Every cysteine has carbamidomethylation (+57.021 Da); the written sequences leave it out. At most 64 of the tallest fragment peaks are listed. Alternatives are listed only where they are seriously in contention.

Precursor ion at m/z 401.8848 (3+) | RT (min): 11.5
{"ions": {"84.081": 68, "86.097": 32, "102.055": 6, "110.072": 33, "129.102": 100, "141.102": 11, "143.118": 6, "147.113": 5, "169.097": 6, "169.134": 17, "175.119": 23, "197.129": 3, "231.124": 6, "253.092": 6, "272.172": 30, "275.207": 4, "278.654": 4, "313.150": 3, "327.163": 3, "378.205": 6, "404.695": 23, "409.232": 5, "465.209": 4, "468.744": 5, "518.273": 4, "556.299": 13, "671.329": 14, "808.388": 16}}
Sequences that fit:
1. APVKHDFHPR 0.99
Chemical formula: C55H82N18O13
Calculated monoisotopic mass: 1202.6309 Da
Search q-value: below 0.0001
Source protein: PDZ domain-containing protein (DPMN_010109, A0A9D4S0R2)
Residues: 174-183
Neutral mass: 1202.633 Da
Ion assignments: y_1 = 175.12, y_2 = 272.17, y_3 = 409.23, y_4 = 556.30, y_4^2+ = 278.65, y_5 = 671.33, y_6 = 808.39, y_6^2+ = 404.70, y_7^2+ = 468.74, y_8^2+ = 518.27, y_9^3+ = 378.21, b_2 = 169.10, y_5-H2O^2+ = 327.16, a_2 = 141.10, internal PV-CO = 169.13, internal PV = 197.13, internal HD = 253.09, Imm-K-NH3 = 84.08, Imm-H = 110.07

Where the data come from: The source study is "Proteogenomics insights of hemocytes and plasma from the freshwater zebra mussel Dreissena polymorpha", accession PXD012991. Organism(s): Dreissena polymorpha. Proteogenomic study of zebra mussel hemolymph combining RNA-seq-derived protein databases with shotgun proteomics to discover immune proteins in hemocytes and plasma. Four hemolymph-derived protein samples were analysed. Protease for the digest: trypsin. MS/MS acquired on Q Exactive.